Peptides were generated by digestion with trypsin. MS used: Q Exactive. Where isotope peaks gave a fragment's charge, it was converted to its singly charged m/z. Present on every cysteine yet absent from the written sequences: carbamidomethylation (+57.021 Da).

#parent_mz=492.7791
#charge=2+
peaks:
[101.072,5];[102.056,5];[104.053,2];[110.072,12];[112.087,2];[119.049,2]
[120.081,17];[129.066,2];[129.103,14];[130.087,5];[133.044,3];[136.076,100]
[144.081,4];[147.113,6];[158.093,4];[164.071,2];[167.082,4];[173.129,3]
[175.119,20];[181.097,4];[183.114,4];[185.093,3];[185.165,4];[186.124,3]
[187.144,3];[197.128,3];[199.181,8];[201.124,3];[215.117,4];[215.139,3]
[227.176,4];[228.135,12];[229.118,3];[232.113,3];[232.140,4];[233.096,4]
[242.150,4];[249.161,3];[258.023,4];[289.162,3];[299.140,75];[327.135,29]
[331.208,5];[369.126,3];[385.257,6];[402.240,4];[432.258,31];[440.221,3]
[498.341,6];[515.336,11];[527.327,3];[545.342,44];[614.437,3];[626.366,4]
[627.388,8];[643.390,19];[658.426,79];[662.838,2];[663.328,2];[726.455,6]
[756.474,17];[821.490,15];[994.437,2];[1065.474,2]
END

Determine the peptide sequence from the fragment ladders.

Precursor neutral mass is 983.544 Da (m/z 492.7791, charge state 2+).

Reading from the C-terminal end, the y series starts at water plus a proton (19.018):
y1 175.119: +156.101 = R
y2 232.140: +57.021 = G
y3 331.208: +99.068 = V
y4 432.258: +101.050 = T
y5 545.342: +113.084 = L/I
y6 658.426: +113.084 = L/I
y7 821.490: +163.064 = Y
Mass difference, last y ion to MH+: 163.06 = Y

b series | from N-terminus | start H+ (1.007):
b2 327.135: +326.128 = perhaps Y + Y
b3 440.221: +113.086 = L/I

Peptide match YYLLTVGR; calc. mass 983.544 Da. The mass differences alone cannot distinguish L from I.

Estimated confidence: 99%
Peak assignments: [(112.087, "imm R-NH3"), (136.076, "imm Y"), (158.093, "y1-NH3"), (173.129, "internal TV-CO"), (175.119, "y1"), (183.114, "internal TV-H2O"), (187.144, "internal LT-CO"), (197.128, "internal LT-H2O"), (199.181, "internal LL-CO"), (201.124, "internal TV"), (215.117, "y2-NH3"), (215.139, "internal LT"), (227.176, "internal LL"), (232.140, "y2"), (299.140, "a2"), (327.135, "b2"), (331.208, "y3"), (402.240, "y7-H2O++"), (432.258, "y4"), (440.221, "b3"), (527.327, "y5-H2O"), (545.342, "y5"), (658.426, "y6"), (821.490, "y7")]